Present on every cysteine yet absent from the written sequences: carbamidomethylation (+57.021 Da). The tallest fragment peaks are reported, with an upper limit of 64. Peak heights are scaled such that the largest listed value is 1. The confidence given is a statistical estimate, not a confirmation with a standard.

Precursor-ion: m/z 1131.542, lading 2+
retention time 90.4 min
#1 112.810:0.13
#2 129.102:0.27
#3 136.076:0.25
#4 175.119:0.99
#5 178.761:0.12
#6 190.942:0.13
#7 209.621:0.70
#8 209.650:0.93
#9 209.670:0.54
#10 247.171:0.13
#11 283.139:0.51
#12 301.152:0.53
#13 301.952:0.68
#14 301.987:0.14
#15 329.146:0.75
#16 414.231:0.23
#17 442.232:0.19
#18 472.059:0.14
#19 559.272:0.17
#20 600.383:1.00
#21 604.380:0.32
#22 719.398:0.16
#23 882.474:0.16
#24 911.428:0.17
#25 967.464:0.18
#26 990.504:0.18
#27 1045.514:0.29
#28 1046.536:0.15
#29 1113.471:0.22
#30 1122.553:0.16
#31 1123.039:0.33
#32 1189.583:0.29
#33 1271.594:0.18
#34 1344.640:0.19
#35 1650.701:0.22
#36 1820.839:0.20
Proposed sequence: GDGVLGLDNFNDYYDTSLKR [0.90]
Mods: none; Formula: C99H148N26O35; Calculated mass: 2261.0600 Da; Backbone bonds with an ion: 7 of 19; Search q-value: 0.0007; Order taken from the database: G1-V4, G6-D12, T16-K19
Peak assignments: 136.076 immonium Y | 175.119 y1 | 301.152 a4 | 329.146 b4 | 414.231 a5 | 442.232 b5 | 604.380 y5 | 719.398 y6 | 882.474 y7 | 967.464 y16 2+ | 1045.514 y8 | 1122.553 parent-H2O 2+ | 1123.039 parent-NH3 2+ | 1820.839 y15

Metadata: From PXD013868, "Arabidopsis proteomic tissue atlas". Sample source (organism): Arabidopsis thaliana. Recorded for this sample: strain: Columbia-0; genotype: wild type. Protease for the digest: trypsin. Instrument = Q Exactive HF; fragmentation = HCD.